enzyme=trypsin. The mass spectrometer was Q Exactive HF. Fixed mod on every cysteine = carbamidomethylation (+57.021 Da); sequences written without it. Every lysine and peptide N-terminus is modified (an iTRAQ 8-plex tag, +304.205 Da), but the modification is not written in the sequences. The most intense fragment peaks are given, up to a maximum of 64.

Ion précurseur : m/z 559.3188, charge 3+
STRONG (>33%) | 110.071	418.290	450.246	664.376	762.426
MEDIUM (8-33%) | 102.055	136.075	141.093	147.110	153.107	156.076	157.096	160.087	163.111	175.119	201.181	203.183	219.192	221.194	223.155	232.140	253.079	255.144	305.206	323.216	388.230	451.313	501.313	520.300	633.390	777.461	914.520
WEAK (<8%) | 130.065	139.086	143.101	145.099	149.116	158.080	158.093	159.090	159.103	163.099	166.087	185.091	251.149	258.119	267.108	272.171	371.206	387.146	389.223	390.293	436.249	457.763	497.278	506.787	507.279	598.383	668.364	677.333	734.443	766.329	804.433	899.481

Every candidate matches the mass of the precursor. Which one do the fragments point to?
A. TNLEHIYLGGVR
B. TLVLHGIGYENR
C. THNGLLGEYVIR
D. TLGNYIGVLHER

A - TNLEHIYLGGVR.

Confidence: near certain, 99%
Labelled peaks:
m/z 110.071: imm. H
m/z 664.376: y6
m/z 762.426: b4
m/z 450.246: b5^2
m/z 777.461: y7
m/z 520.300: b2
m/z 175.119: y1
m/z 501.313: y5
m/z 136.075: imm. Y
m/z 633.390: b3
m/z 388.230: y4
m/z 157.096: int. GV
m/z 914.520: y8
m/z 102.055: imm. E
m/z 223.155: int. HI-CO
m/z 506.787: b6^2
m/z 251.149: int. HI
m/z 158.093: y1-NH3
m/z 457.763: y8^2
m/z 899.481: b5
m/z 267.108: int. EH
m/z 371.206: y4-NH3